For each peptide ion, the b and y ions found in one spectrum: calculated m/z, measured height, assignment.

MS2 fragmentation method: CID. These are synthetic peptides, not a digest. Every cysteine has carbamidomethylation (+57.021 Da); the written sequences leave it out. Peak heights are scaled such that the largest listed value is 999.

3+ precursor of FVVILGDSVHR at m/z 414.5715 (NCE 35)
156.593 : 1 (y2^2)
175.119 : 4 (y1)
206.127 : 1 (y3^2)
247.144 : 138 (b2)
249.643 : 11 (y4^2)
307.156 : 2 (y5^2)
312.178 : 6 (y2)
335.667 : 39 (y6^2)
346.213 : 22 (b3)
392.209 : 62 (y7^2)
448.751 : 111 (y8^2)
459.297 : 8 (b4)
498.278 : 999 (y4)
498.285 : 999 (y9^2)
534.298 : 1 (b10^2)
547.819 : 22 (y10^2)
572.381 : 9 (b5)
613.305 : 2 (y5)
629.402 : 1 (b6)
670.327 : 13 (y6)
744.429 : 1 (b7)
783.411 : 16 (y7)
831.461 : 1 (b8)

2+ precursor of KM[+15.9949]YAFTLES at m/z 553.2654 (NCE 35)
235.092 : 53 (y2)
276.138 : 7 (b2)
329.157 : 1 (b5^2)
348.177 : 19 (y3)
379.681 : 4 (b6^2)
436.223 : 88 (b7^2)
439.201 : 15 (b3)
449.224 : 66 (y4)
500.744 : 999 (b8^2)
510.238 : 53 (b4)
596.293 : 31 (y5)
657.307 : 124 (b5)
667.330 : 8 (y6)
758.354 : 68 (b6)
830.393 : 11 (y7)
871.438 : 209 (b7)
977.428 : 2 (y8)
1000.481 : 39 (b8)

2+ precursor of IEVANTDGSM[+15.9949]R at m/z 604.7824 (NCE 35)
175.119 : 31 (y1)
243.134 : 536 (b2)
322.154 : 44 (y2)
341.645 : 22 (y6^2)
342.202 : 333 (b3)
398.666 : 36 (y7^2)
409.186 : 61 (y3)
413.239 : 218 (b4)
434.185 : 6 (y8^2)
466.208 : 297 (y4)
483.719 : 624 (y9^2)
527.282 : 116 (b5)
548.240 : 85 (y10^2)
581.235 : 711 (y5)
628.330 : 75 (b6)
682.282 : 430 (y6)
743.357 : 159 (b7)
796.325 : 929 (y7)
800.378 : 13 (b8)
867.362 : 900 (y8)
887.411 : 31 (b9)
966.431 : 999 (y9)
1034.446 : 54 (b10)
1095.474 : 30 (y10)

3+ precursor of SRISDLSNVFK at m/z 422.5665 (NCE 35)
122.574 : 1 (b2^2)
147.113 : 66 (y1)
147.594 : 66 (y2^2)
179.116 : 1 (b3^2)
222.632 : 21 (b4^2)
244.140 : 45 (b2)
254.150 : 74 (y4^2)
280.145 : 105 (b5^2)
294.181 : 244 (y2)
297.666 : 7 (y5^2)
336.687 : 997 (b6^2)
354.208 : 286 (y6^2)
357.224 : 190 (b3)
380.203 : 451 (b7^2)
393.250 : 181 (y3)
437.225 : 80 (b8^2)
444.257 : 62 (b4)
455.237 : 16 (y8^2)
486.759 : 194 (b9^2)
507.293 : 489 (y4)
511.779 : 16 (y9^2)
559.283 : 417 (b5)
560.293 : 334 (b10^2)
589.830 : 5 (y10^2)
594.325 : 999 (y5)
672.367 : 171 (b6)
707.409 : 59 (y6)
759.400 : 32 (b7)
822.436 : 8 (y7)
873.442 : 15 (b8)
972.511 : 12 (b9)
1022.552 : 1 (y9)

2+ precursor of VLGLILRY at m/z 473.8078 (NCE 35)
182.081 : 110 (y1)
213.160 : 309 (b2)
270.181 : 107 (b3)
338.182 : 118 (y2)
339.221 : 21 (y5^2)
367.732 : 13 (y6^2)
383.265 : 505 (b4)
383.271 : 505 (b7^2)
424.274 : 33 (y7^2)
451.266 : 463 (y3)
496.349 : 242 (b5)
564.350 : 501 (y4)
609.433 : 75 (b6)
677.434 : 51 (y5)
734.456 : 999 (y6)
765.535 : 266 (b7)
847.540 : 36 (y7)

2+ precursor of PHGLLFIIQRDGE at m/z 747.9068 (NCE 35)
235.119 : 246 (b2)
292.140 : 75 (b3)
320.109 : 59 (y3)
333.192 : 54 (b6^2)
359.180 : 53 (y6^2)
405.224 : 204 (b4)
446.276 : 66 (b8^2)
476.210 : 310 (y4)
489.256 : 63 (y8^2)
510.305 : 70 (b9^2)
518.309 : 526 (b5)
588.356 : 364 (b10^2)
602.340 : 439 (y10^2)
604.269 : 475 (y5)
645.870 : 447 (b11^2)
665.377 : 724 (b6)
674.380 : 745 (b12^2)
699.380 : 880 (y12^2)
717.353 : 895 (y6)
778.461 : 476 (b7)
830.437 : 460 (y7)
891.545 : 381 (b8)
977.505 : 905 (y8)
1019.604 : 229 (b9)
1090.589 : 525 (y9)
1175.705 : 49 (b10)
1203.673 : 317 (y10)
1260.695 : 999 (y11)
1290.732 : 18 (b11)
1347.753 : 9 (b12)
1397.754 : 36 (y12)

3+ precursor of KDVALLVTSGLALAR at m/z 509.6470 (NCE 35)
172.102 : 12 (b3^2)
175.119 : 91 (y1)
180.124 : 5 (y3^2)
244.129 : 39 (b2)
246.156 : 304 (y2)
264.163 : 16 (b5^2)
272.184 : 75 (y5^2)
300.695 : 57 (y6^2)
320.705 : 15 (b6^2)
343.198 : 33 (b3)
344.211 : 113 (y7^2)
359.240 : 550 (y3)
370.239 : 232 (b7^2)
394.735 : 428 (y8^2)
414.235 : 62 (b4)
420.763 : 293 (b8^2)
430.277 : 717 (y4)
444.269 : 186 (y9^2)
464.279 : 267 (b9^2)
500.811 : 999 (y10^2)
527.319 : 205 (b5)
543.361 : 315 (y5)
549.332 : 612 (b11^2)
557.353 : 49 (y11^2)
584.850 : 847 (b12^2)
592.872 : 118 (y12^2)
600.383 : 592 (y6)
640.403 : 315 (b6)
641.392 : 847 (b13^2)
642.406 : 229 (y13^2)
676.911 : 354 (b14^2)
687.415 : 254 (y7)
699.919 : 81 (y14^2)
739.471 : 248 (b7)
788.462 : 174 (y8)
840.519 : 95 (b8)
887.531 : 41 (y9)
927.551 : 19 (b9)
984.572 : 124 (b10)
1000.615 : 1 (y10)
1097.656 : 5 (b11)
1168.694 : 16 (b12)
1184.736 : 2 (y12)

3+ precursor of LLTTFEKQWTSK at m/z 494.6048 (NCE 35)
147.113 : 1 (y1)
168.100 : 1 (y3^2)
227.175 : 71 (b2)
234.145 : 2 (y2)
261.140 : 1 (y4^2)
325.169 : 4 (y5^2)
328.223 : 6 (b3)
335.193 : 4 (y3)
389.216 : 6 (y6^2)
417.242 : 3 (b7^2)
429.271 : 2 (b4)
453.738 : 9 (y7^2)
481.271 : 3 (b8^2)
521.272 : 9 (y4)
527.272 : 27 (y8^2)
574.311 : 2 (b9^2)
576.339 : 1 (b5)
577.796 : 27 (y9^2)
628.320 : 999 (y10^2)
649.330 : 6 (y5)
668.351 : 4 (b11^2)
684.862 : 58 (y11^2)
705.382 : 1 (b6)
777.425 : 1 (y6)
833.477 : 2 (b7)
906.468 : 1 (y7)
961.535 : 1 (b8)
1053.536 : 1 (y8)
1154.584 : 1 (y9)
1248.662 : 1 (b10)

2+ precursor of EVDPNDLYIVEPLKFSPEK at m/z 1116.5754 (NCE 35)
344.145 : 2 (b3)
373.208 : 15 (y3)
441.198 : 2 (b4)
460.240 : 15 (y4)
555.241 : 8 (b5)
587.329 : 3 (y10^2)
607.309 : 17 (y5)
643.871 : 1 (y11^2)
670.268 : 9 (b6)
725.403 : 2 (y12^2)
735.404 : 13 (y6)
781.945 : 55 (y13^2)
783.352 : 19 (b7)
813.425 : 2 (b14^2)
839.459 : 10 (y14^2)
848.488 : 7 (y7)
896.480 : 6 (y15^2)
930.475 : 12 (b16^2)
945.006 : 999 (y16^2)
945.540 : 999 (y8)
946.415 : 101 (b8)
1002.520 : 74 (y17^2)
1043.523 : 10 (b18^2)
1052.054 : 24 (y18^2)
1059.499 : 38 (b9)
1074.583 : 125 (y9)
1158.568 : 20 (b10)
1173.651 : 140 (y10)
1286.735 : 138 (y11)
1287.610 : 76 (b11)
1384.663 : 1 (b12)
1449.799 : 103 (y12)
1497.747 : 4 (b13)
1562.883 : 47 (y13)
1625.842 : 1 (b14)
1677.910 : 7 (y14)
1772.911 : 9 (b15)
1791.953 : 2 (y15)
1859.943 : 12 (b16)
1889.005 : 2 (y16)

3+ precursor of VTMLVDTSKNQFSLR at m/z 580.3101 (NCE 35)
175.119 : 5 (y1)
201.123 : 76 (b2)
288.203 : 11 (y2)
325.685 : 9 (y5^2)
332.164 : 22 (b3)
375.235 : 84 (y3)
382.706 : 17 (y6^2)
445.248 : 73 (b4)
446.754 : 53 (y7^2)
488.263 : 33 (b9^2)
490.270 : 45 (y8^2)
522.303 : 116 (y4)
540.793 : 65 (y9^2)
544.316 : 91 (b5)
545.284 : 79 (b10^2)
598.307 : 338 (y10^2)
609.313 : 100 (b11^2)
647.841 : 255 (y11^2)
650.362 : 23 (y5)
659.343 : 23 (b6)
682.848 : 61 (b12^2)
704.383 : 311 (y12^2)
726.364 : 15 (b13^2)
760.391 : 29 (b7)
764.405 : 189 (y6)
769.903 : 999 (y13^2)
820.427 : 174 (y14^2)
847.423 : 23 (b8)
892.500 : 1 (y7)
975.518 : 26 (b9)
979.532 : 1 (y8)
1080.580 : 1 (y9)
1089.561 : 4 (b10)
1195.607 : 1 (y10)
1217.620 : 2 (b11)

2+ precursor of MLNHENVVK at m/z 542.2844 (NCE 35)
230.150 : 3 (y4^2)
245.132 : 147 (b2)
246.181 : 175 (y2)
313.142 : 20 (b5^2)
345.250 : 40 (y3)
359.175 : 115 (b3)
363.201 : 145 (y6^2)
370.163 : 54 (b6^2)
420.222 : 996 (y7^2)
459.293 : 291 (y4)
469.232 : 84 (b8^2)
476.764 : 841 (y8^2)
496.234 : 117 (b4)
588.335 : 338 (y5)
625.276 : 212 (b5)
725.394 : 536 (y6)
739.319 : 97 (b6)
838.388 : 564 (b7)
839.437 : 999 (y7)
937.456 : 854 (b8)
952.521 : 184 (y8)